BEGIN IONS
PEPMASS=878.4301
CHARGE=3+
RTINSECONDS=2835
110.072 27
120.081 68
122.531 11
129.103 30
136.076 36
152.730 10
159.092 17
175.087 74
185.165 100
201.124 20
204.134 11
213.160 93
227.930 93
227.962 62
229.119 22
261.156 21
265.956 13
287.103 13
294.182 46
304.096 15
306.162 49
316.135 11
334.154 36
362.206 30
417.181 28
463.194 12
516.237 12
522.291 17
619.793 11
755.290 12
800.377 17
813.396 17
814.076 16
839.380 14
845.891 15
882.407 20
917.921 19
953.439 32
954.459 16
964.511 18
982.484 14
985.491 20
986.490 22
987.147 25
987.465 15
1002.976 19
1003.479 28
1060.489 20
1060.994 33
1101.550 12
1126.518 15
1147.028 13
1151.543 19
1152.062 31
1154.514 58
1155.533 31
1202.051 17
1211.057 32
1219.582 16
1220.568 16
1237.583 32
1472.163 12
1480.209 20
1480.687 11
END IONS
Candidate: IVIGMDVAASEFYHDGKYDLDFK [99%]
Modified residues: none | Molecular formula: C121H177N27O37S | Bond coverage: 12 of 22 | Protein's organism: Heterocephalus glaber | Observed mass: 2632.268 Da | Residues the ladder does not order: I1-V2, G4-M5, S10-Y13, H14-D15, G16-K17, Y18-D19, L20-D21, F22-K23
Ions assigned: y2 = 294.182; y4 = 522.291; y6 = 800.377; y8 = 985.491; y10 = 1237.583; y14²⁺ = 882.407; y15²⁺ = 917.921; y16²⁺ = 953.439; y17²⁺ = 1002.976; y18²⁺ = 1060.489; y20²⁺ = 1154.514; y21²⁺ = 1211.057; b2 = 213.160; y1-H2O = 129.103; y10-H2O = 1219.582; y10-NH3 = 1220.568; y21-H2O²⁺ = 1202.051; a2 = 185.165; internal-DL-CO = 201.124; internal-DL = 229.119; internal-GMD = 304.096; internal-IGMD = 417.181; imm H = 110.072; imm F = 120.081; imm Y = 136.076; y8+i = 986.490; y17²⁺+i = 1003.479; y18²⁺+i = 1060.994

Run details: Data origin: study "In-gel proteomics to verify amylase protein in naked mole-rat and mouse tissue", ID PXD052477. Species listed for the study: Mus musculus and Heterocephalus glaber. Sample details: extract: in-gel tryptic digest. The peptides result from digestion with trypsin. Which instrument and fragmentation? Orbitrap Exploris 480 and HCD.